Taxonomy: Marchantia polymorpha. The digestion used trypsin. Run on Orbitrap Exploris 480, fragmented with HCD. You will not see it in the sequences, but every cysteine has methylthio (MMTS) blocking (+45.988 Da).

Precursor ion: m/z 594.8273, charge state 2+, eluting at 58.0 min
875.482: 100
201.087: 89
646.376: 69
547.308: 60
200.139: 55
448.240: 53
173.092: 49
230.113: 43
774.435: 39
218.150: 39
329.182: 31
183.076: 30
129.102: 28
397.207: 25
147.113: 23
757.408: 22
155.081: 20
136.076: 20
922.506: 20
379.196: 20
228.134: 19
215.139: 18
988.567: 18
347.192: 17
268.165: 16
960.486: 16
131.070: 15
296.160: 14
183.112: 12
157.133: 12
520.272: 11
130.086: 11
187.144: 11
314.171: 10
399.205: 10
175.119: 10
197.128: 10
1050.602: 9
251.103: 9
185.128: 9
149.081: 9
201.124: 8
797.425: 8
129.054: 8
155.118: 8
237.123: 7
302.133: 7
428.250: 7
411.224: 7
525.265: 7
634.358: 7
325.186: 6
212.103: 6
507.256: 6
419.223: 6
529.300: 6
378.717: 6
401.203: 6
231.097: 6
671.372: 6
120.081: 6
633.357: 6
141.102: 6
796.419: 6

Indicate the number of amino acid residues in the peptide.
Residues: 11.

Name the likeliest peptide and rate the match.
EAITQVVTEAK
Confidence: 99%

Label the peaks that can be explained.
147.11 = y1+; 218.15 = y2+; 347.19 = y3+; 448.24 = y4+; 547.31 = y5+; 646.38 = y6+; 774.44 = y7+; 875.48 = y8+; 988.57 = y9+; 201.09 = b2+; 314.17 = b3+; 129.10 = y1-H2O+; 130.09 = y1-NH3+; 200.14 = y2-H2O+; 201.12 = y2-NH3+; 329.18 = y3-H2O+; 529.30 = y5-H2O+; 757.41 = y7-NH3+; 378.72 = y7-H2O++; 183.08 = b2-H2O+; 296.16 = b3-H2O+; 397.21 = b4-H2O+; 525.27 = b5-H2O+; 173.09 = a2+; 157.13 = AI-CO internal; 185.13 = AI internal; 187.14 = IT-CO internal; 197.13 = IT-H2O internal; 212.10 = TQ-H2O internal; 215.14 = IT internal; 228.13 = QV internal; 230.11 = TQ internal; 231.10 = TE internal; 302.13 = TEA internal; 401.20 = VTEA internal; 428.25 = TQVV internal

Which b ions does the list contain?
b2 and b3.